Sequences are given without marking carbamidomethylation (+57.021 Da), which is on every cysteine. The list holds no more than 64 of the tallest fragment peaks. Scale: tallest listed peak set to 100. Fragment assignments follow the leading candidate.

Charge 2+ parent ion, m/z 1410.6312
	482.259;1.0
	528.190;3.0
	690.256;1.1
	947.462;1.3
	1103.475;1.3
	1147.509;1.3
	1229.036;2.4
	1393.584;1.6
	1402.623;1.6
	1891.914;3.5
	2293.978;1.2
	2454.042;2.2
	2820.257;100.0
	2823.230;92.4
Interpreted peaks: 2293.978 (y21), 1147.509 (y21++), 2820.257 (precursor)
Proposed peptide: IGELNPEDSM[Oxidation]SPSVEASDPYADDPIR, probability 60%

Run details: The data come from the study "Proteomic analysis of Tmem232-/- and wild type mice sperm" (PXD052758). Sample source (organism): Mus musculus. The sample: material: sperm from caudal epididymis; time: 8 weeks old; multiplexed genotypes: Tmem232 knockout and wild type. Digestion enzyme: trypsin. Tandem mass spectra were obtained on timsTOF Pro. Note that fragments of known charge are reported as if singly charged.